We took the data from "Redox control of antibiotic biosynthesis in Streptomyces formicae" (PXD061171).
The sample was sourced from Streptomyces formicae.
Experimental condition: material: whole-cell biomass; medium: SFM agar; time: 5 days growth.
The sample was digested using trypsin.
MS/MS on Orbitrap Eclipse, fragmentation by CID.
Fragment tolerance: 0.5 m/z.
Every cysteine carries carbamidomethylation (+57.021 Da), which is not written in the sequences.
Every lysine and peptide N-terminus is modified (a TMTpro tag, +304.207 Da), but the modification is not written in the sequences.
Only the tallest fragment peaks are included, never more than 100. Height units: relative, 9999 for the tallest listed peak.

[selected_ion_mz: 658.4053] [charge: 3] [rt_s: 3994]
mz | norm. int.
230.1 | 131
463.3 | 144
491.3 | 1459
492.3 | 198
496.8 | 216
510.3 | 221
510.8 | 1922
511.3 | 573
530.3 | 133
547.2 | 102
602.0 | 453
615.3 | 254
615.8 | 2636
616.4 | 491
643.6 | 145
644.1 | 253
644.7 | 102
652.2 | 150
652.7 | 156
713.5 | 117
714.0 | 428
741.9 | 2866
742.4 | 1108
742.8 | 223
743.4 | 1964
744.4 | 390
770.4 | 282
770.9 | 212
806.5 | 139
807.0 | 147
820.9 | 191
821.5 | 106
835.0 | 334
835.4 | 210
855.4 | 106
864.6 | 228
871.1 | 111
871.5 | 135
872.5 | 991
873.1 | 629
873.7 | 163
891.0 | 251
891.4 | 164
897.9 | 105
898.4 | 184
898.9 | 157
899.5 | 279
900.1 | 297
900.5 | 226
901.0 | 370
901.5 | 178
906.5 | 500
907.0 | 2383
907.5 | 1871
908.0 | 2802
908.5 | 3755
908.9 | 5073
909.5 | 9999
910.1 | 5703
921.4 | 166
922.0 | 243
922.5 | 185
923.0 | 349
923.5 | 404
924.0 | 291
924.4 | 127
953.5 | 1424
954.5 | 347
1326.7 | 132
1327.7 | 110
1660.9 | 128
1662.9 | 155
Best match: GEPKPIPVLTSAR
Match confidence: 0.99
Other candidates: n/a
Mods: only the fixed ones | Elemental formula: C77[13C]14H155N19[15N]4O24 | Theoretical neutral mass: 1972.1966 Da | Precursor error: -1.3 ppm | Bonds covered: 7 of 12
Matched peaks: 491.3 b2+ | 492.3 b2+ 13C | 510.8 b4++ | 615.8 b6++ | 714.0 b8++ | 741.9 y11++ | 743.4 y7+ | 744.4 y7+ 13C | 770.4 b9++ | 864.6 b11++ | 891.0 b12-H2O++ | 900.1 b12++ | 953.5 y9+ | 954.5 y9+ 13C